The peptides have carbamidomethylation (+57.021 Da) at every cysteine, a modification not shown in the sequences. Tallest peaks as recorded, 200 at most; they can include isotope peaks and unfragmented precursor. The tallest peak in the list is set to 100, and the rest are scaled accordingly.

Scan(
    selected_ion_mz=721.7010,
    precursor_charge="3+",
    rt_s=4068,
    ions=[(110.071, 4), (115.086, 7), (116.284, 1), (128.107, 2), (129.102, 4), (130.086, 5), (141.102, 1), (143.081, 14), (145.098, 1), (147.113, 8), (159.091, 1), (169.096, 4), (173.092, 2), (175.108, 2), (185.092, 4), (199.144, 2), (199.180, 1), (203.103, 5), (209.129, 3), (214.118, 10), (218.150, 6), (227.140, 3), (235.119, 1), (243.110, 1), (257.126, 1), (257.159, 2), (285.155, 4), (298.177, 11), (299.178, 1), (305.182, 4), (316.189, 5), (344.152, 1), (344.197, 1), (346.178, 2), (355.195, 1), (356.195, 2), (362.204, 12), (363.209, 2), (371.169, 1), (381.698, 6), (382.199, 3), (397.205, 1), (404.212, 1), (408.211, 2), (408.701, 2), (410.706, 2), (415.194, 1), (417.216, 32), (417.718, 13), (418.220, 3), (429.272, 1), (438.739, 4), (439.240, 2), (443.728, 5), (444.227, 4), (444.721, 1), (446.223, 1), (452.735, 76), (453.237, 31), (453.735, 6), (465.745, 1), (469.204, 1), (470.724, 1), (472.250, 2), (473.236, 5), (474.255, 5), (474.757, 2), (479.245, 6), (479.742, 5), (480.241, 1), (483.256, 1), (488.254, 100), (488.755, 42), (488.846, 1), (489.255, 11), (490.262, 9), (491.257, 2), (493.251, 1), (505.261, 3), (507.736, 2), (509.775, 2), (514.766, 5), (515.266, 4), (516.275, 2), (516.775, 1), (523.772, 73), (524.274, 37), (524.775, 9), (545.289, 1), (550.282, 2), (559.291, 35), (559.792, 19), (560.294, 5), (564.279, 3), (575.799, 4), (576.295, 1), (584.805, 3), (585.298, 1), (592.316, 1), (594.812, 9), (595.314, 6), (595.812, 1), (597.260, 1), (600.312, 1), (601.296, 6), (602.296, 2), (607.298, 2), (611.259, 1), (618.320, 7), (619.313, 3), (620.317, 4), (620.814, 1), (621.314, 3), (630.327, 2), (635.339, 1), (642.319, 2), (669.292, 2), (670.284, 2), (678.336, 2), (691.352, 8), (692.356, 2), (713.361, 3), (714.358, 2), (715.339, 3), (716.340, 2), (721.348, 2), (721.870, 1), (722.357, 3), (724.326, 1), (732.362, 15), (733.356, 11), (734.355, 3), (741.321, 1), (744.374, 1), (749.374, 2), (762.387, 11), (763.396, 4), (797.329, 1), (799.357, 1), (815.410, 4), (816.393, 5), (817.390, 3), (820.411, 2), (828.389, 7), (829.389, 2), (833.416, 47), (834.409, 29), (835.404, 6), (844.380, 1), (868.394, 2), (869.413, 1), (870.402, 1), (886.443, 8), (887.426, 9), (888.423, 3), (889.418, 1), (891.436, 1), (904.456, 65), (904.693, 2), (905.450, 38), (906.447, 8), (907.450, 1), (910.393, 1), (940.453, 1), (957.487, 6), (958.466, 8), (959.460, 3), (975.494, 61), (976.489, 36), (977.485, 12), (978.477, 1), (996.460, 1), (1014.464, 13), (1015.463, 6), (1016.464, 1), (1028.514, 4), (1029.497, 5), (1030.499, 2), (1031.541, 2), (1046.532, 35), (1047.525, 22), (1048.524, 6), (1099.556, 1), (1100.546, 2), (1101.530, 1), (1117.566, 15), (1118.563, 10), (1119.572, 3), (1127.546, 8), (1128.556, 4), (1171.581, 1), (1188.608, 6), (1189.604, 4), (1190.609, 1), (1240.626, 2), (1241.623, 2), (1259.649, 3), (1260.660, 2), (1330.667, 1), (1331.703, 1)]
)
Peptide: [Acetyl]-LAQQHAAAAAAAAAATNQQGSAK
Confidence in the match: 0.85
Mods: acetylation on the N-terminus | Formula: C89H147N31O32 | Calculated monoisotopic mass: 2162.0828 Da | Precursor mass error: -0.8 ppm | Share of listed intensity explained: 71% | Bond coverage: 19 of 22 | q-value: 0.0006 | Species: Mus musculus | Measured neutral mass: 2162.081 Da | Order not shown by the fragments: L1-A2, A15-T16
Labelled peaks: 147.113 -> y1; 218.150 -> y2; 305.182 -> y3; 362.204 -> y4; 618.320 -> y6; 732.362 -> y7; 227.140 -> b2; 355.195 -> b3; 483.256 -> b4; 620.317 -> b5; 691.352 -> b6; 346.178 -> b6^2; 762.387 -> b7; 381.698 -> b7^2; 417.216 -> b8^2; 904.456 -> b9; 452.735 -> b9^2; 975.494 -> b10; 488.254 -> b10^2; 1046.532 -> b11; 523.772 -> b11^2; 1117.566 -> b12; 559.291 -> b12^2; 1188.608 -> b13; 594.812 -> b13^2; 1259.649 -> b14; 630.327 -> b14^2; 129.102 -> y1-H2O; 130.086 -> y1-NH3; 173.092 -> y4-NH3^2; 472.250 -> y5-H2O; 473.236 -> y5-NH3; 600.312 -> y6-H2O; 601.296 -> y6-NH3; 715.339 -> y7-NH3; 209.129 -> b2-H2O; 744.374 -> b7-H2O; 815.410 -> b8-H2O; 816.393 -> b8-NH3; 408.211 -> b8-H2O^2; 408.701 -> b8-NH3^2; 443.728 -> b9-H2O^2; 957.487 -> b10-H2O; 958.466 -> b10-NH3; 479.245 -> b10-H2O^2; 514.766 -> b11-H2O^2; 1099.556 -> b12-H2O; 1100.546 -> b12-NH3; 550.282 -> b12-H2O^2; 1171.581 -> b13-NH3; 128.107 -> a1; 199.144 -> a2; 592.316 -> a5; 115.086 -> int(AA-CO); 143.081 -> int(AA); 214.118 -> int(AAA); 243.110 -> int(NQ); 257.126 -> int(QQ); 285.155 -> int(AAAA); 371.169 -> int(NQQ); 415.194 -> int(ATNQ); 110.071 -> imm(H); 363.209 -> y4 isotope; 382.199 -> b7^2 isotope; 417.718 -> b8^2 isotope; 418.220 -> b8^2 2nd isotope; 444.227 -> b9-H2O^2 isotope; 453.237 -> b9^2 isotope; 453.735 -> b9^2 2nd isotope; 479.742 -> b10-H2O^2 isotope; 480.241 -> b10-H2O^2 2nd isotope; 488.755 -> b10^2 isotope; 489.255 -> b10^2 2nd isotope; 515.266 -> b11-H2O^2 isotope; 524.274 -> b11^2 isotope; 524.775 -> b11^2 2nd isotope; 559.792 -> b12^2 isotope; 560.294 -> b12^2 2nd isotope; 595.314 -> b13^2 isotope; 595.812 -> b13^2 2nd isotope; 602.296 -> y6-NH3 isotope; 692.356 -> b6 isotope; 716.340 -> y7-NH3 isotope; 763.396 -> b7 isotope; 817.390 -> b8-NH3 isotope; 976.489 -> b10 isotope; 977.485 -> b10 2nd isotope; 1118.563 -> b12 isotope; 1119.572 -> b12 2nd isotope; 1189.604 -> b13 isotope; 1190.609 -> b13 2nd isotope; 1260.660 -> b14 isotope

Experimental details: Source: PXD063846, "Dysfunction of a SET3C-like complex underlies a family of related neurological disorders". Sampled organism(s): Mus musculus. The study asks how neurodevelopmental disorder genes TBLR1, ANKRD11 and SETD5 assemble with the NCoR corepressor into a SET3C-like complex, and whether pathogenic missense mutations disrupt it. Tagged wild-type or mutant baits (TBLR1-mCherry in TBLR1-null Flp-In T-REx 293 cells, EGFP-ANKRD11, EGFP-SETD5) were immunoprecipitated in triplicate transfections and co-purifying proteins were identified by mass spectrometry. Recorded for this sample: strain: Flp-In T-REx 293; material: cells; genotype: TBLR1 knockout; treatment: bait: wild-type TBLR1-mCherry. Proteins were cut into peptides with trypsin. Which fragmentation method? HCD.